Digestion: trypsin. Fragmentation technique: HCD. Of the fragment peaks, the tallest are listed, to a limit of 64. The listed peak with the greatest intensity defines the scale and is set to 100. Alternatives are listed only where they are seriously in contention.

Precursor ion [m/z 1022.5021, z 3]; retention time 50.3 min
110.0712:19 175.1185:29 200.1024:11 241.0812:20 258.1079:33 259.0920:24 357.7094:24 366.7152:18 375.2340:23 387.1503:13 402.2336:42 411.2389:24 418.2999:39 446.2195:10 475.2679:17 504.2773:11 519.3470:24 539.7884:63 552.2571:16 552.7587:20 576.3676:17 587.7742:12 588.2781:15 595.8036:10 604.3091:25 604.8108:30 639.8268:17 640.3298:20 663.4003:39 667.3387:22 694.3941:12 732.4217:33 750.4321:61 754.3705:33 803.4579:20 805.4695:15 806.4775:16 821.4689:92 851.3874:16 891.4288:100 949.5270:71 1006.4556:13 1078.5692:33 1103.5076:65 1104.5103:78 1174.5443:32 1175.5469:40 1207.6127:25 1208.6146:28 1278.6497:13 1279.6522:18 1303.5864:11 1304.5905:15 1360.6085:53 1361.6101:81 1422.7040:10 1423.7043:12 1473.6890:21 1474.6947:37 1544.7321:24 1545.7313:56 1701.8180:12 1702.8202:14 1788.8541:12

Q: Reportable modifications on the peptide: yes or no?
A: Yes, it has a TMTpro tag on the N-terminus.

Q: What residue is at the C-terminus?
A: That is arginine (R).

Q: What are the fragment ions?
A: 175.1185 y1, 375.2340 y3, 504.2773 y4, 667.3387 y5, 754.3705 y6, 891.4288 y7, 446.2195 y7++, 1006.4556 y8, 1103.5076 y9, 552.2571 y9++, 1174.5443 y10, 587.7742 y10++, 1303.5864 y11, 1360.6085 y12, 1473.6890 y13, 1544.7321 y14, 418.2999 b1, 519.3470 b2, 576.3676 b3, 663.4003 b4, 750.4321 b5, 821.4689 b6, 949.5270 b7, 1078.5692 b8, 1207.6127 b9, 1278.6497 b10, 1422.7040 b12, 732.4217 b5-H2O, 803.4579 b6-H2O, 200.1024 internal AQ, 241.0812 internal EE-H2O, 258.1079 internal QE, 259.0920 internal EE, 387.1503 internal QEE, 110.0712 imm. H, 552.7587 y9++ M+1, 588.2781 y10++ M+1, 1104.5103 y9 M+1, 1175.5469 y10 M+1, 1208.6146 b9 M+1, 1279.6522 b10 M+1, 1304.5905 y11 M+1, 1361.6101 y12 M+1, 1423.7043 b12 M+1, 1474.6947 y13 M+1

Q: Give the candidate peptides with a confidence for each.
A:
1. [TMTpro]-LTGSSAQEEASGVALGEAPDHSYESLR: 0.99

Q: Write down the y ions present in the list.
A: y1, y3, y4, y5, y6, y7, y8, y9, y10, y11, y12, y13 and y14.

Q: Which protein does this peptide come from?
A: Delta(3,5)-Delta(2,4)-dienoyl-CoA isomerase, mitochondrial (ECH1, Q13011), residues 33 to 59.